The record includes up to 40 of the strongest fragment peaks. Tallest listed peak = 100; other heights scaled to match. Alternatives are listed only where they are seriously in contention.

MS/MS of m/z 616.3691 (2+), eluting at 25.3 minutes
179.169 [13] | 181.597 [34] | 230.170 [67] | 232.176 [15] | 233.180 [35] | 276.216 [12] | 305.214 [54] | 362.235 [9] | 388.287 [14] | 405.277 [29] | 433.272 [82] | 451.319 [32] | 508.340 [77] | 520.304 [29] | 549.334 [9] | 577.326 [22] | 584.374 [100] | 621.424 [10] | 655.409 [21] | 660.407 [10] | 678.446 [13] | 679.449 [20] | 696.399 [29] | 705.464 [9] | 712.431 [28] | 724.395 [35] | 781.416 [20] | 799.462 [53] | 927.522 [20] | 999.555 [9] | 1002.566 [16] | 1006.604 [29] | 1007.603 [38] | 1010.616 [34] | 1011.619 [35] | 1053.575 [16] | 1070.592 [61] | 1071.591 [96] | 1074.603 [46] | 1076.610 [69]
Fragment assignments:
y(1) 451.319
y(2) 508.340
y(3) 655.409
y(4) 712.431
b(3) 520.304
b(4) 577.326
b(5) 724.395
b(6) 781.416
a(4) 549.334
a(5) 696.399
cleaved tag 305.214
Proposed peptide: [TMTpro]-ASGGFGK[TMTpro], probability 0.60; or [TMTpro]-AGSGFGK[TMTpro], probability 0.35
Measured neutral mass: 1230.724 Da

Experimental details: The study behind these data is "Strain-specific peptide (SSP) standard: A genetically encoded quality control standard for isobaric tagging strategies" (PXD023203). The sample comes from Mus musculus. Conditions of this sample: material: liver; mixed channels: liver from 8 mouse strains (129S1/SvImJ, A/J, C57BL/6J, CAST/EiJ, NOD/ShiLtJ, NZO/HlLtJ, PWK/PhJ, WSB/EiJ). Protease: trypsin. Acquisition: HCD on Orbitrap Eclipse.